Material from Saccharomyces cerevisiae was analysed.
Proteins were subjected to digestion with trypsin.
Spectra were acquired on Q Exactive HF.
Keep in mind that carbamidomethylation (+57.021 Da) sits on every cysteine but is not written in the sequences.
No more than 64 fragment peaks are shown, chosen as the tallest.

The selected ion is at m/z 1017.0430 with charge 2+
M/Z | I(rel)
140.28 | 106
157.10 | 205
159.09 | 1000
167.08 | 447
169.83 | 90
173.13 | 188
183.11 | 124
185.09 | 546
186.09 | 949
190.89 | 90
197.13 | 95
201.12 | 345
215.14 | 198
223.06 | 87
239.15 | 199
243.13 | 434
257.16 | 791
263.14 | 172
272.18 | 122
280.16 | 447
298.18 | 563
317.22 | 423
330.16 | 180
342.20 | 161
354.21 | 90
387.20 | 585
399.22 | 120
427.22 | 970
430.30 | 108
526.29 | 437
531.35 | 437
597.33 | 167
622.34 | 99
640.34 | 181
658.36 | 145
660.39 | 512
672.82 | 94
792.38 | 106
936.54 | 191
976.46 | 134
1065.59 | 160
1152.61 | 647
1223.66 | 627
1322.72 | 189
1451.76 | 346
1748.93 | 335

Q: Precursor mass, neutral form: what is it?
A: A neutral mass of 2032.071 Da follows from (m/z − 1.00728) × 2.

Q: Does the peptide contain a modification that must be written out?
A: No, none to report.

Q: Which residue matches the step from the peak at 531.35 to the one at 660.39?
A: The two peaks differ by 129.04; this matches glutamate (E), residue mass 129.04.

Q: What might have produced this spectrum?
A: GAGVPSLEVASEYIETLGLK, confident

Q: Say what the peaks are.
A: 186.09 = b3 | 280.16 = int. PSL-H2O | 298.18 = int. PSL | 317.22 = y3 | 330.16 = int. SLE | 342.20 = int. LEV | 427.22 = int. PSLE | 430.30 = y4 | 526.29 = int. PSLEV | 531.35 = y5 | 597.33 = int. PSLEVA | 660.39 = y6 | 936.54 = y8 | 1065.59 = y9 | 1152.61 = y10 | 1223.66 = y11 | 1322.72 = y12 | 1451.76 = y13 | 1748.93 = y16